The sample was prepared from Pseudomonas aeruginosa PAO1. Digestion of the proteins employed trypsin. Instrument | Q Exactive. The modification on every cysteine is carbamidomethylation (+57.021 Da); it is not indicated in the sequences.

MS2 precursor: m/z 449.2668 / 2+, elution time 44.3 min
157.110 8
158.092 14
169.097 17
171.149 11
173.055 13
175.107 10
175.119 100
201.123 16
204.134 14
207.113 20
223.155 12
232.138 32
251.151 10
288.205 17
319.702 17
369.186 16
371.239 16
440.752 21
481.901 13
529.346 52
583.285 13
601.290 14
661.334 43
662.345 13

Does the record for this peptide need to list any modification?
No modification to report.

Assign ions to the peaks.
175.119: y1 +R; 288.205: y2 +I; 529.346: y4 +LQ; 369.186: b3 +RPD; 157.110: y1-18; 158.092: y1-17; 440.752: prec-17^2+

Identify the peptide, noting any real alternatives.
RPDLQIR (0.85); something else (0.15)

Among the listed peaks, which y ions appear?
y1, y2 and y4.

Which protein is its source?
Porphobilinogen deaminase (hemC, Q60169), residues 140 to 146.

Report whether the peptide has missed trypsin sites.
No.

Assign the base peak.
The ion at m/z 175.119 is y1, corresponding to the last residue (R), charge 1+.